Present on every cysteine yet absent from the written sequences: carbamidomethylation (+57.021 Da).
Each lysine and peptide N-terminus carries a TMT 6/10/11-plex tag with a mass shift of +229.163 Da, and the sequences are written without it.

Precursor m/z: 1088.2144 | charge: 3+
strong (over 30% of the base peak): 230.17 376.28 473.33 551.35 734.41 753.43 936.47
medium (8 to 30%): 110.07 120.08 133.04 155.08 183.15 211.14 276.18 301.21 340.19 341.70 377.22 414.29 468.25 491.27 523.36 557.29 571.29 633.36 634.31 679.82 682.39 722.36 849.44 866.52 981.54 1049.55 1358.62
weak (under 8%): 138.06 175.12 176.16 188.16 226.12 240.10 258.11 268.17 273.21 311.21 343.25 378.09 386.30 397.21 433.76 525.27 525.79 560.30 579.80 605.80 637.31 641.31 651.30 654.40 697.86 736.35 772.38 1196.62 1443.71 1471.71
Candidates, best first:
1) AIHMALDCCGIAGPLEQFISDTCPK, probability 99%
Modified residues: only the fixed ones; Molecular formula: C135[13C]8H230N34[15N]2O42S4; Residues whose order the peaks leave open: A12-Q17
Marked peaks:
y1	376.28
y2	473.33
y3	633.36
y4	734.41
y5	849.44
y6	936.47
y7	1049.55
y8	1196.62
b1	301.21
b2	414.29
b3	551.35
b3^2+	276.18
b4	682.39
b4^2+	341.70
b5	753.43
b5^2+	377.22
b6	866.52
b6^2+	433.76
b7	981.54
b7^2+	491.27
b8^2+	571.29
b9^2+	651.30
b10	1358.62
b10^2+	679.82
b11	1471.71
b11^2+	736.35
a1	273.21
a2	386.30
a3	523.36
a4	654.40
a11	1443.71
GP internal	155.08
PL-CO internal	183.15
PL internal	211.14
AGP internal	226.12
EQ-H2O internal	240.10
EQ internal	258.11
GPL internal	268.17
PLE internal	340.19
CCG internal	378.09
GPLE internal	397.21
PLEQ internal	468.25
Imm-H	110.07
Imm-F	120.08
Imm-C(cam)	133.04
whole tag	230.17

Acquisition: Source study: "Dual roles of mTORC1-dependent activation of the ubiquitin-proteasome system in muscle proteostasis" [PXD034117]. Species: Mus musculus. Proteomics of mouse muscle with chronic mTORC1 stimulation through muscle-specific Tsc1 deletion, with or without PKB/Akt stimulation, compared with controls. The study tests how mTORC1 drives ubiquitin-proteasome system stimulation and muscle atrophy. The sample: material: skeletal muscle. Cleavage enzyme: trypsin. The mass spectrometer was Q Exactive HF.